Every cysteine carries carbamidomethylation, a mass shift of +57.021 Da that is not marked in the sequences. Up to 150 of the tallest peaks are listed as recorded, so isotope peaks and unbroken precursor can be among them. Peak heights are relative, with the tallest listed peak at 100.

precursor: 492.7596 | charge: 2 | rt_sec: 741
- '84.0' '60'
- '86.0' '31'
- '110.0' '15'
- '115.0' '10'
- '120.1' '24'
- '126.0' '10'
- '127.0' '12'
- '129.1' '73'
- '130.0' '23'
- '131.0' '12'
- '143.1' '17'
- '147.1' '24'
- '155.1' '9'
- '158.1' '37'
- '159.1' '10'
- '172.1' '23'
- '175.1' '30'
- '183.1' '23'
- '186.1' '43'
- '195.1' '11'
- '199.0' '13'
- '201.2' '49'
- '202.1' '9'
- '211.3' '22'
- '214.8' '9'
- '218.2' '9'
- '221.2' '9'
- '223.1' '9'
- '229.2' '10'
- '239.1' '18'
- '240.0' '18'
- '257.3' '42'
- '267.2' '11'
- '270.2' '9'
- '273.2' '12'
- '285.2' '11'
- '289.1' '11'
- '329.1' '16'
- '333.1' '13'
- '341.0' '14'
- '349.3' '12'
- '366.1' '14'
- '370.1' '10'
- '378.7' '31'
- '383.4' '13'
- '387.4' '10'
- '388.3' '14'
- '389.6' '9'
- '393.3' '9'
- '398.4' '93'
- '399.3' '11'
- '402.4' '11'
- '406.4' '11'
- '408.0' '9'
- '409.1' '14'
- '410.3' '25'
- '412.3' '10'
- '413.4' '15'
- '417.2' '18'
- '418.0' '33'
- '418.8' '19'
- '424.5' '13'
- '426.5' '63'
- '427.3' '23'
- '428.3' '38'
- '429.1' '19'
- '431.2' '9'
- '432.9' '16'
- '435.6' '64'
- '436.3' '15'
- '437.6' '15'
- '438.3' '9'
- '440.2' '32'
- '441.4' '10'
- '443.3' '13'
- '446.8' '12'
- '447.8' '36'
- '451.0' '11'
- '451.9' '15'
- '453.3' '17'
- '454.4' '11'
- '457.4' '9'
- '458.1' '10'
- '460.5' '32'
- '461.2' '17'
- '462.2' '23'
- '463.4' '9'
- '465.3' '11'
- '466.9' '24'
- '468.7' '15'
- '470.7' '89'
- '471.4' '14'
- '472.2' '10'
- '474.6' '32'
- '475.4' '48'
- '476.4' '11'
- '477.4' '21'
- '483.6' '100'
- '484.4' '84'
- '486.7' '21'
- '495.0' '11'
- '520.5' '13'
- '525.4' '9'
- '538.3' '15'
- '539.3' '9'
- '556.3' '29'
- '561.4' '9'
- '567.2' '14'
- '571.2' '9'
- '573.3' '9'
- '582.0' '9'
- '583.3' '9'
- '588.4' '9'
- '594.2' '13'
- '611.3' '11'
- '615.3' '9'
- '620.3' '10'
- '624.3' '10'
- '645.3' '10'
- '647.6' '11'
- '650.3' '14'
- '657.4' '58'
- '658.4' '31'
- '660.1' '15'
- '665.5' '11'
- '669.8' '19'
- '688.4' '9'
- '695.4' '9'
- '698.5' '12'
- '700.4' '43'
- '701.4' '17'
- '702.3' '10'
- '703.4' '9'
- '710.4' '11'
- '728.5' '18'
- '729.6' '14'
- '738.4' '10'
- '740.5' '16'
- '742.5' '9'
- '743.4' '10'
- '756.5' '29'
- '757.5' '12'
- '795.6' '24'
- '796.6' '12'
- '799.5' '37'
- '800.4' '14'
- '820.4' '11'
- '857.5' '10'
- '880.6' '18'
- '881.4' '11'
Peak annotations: [(147.1, "y_1"), (428.3, "y_4"), (556.3, "y_5"), (756.5, "y_7"), (378.7, "y_7++"), (229.2, "b_2"), (129.1, "y_1-H2O"), (820.4, "b_8-H2O"), (201.2, "a_2"), (483.6, "parent-H2O++"), (86.0, "imm L/I"), (110.0, "imm H"), (757.5, "y_7 13C")]
Candidates:
1. EVSLQSGHK	99%
Molecular formula: C41H69N13O15 | Monoisotopic mass: 983.5036 Da | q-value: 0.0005 | Protein: ACR, YggU family COG1872 domain-containing protein (TGME49_216275, A0A125YL61) | Residues: 153-161 | Organism: Toxoplasma gondii | Observed mass: 983.505 Da

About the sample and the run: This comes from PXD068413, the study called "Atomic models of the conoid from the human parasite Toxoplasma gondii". The sample was obtained from Toxoplasma gondii. Protein digestion was performed with trypsin. Acquired on Orbitrap Eclipse. Fragment m/z values are accurate only to about 0.5.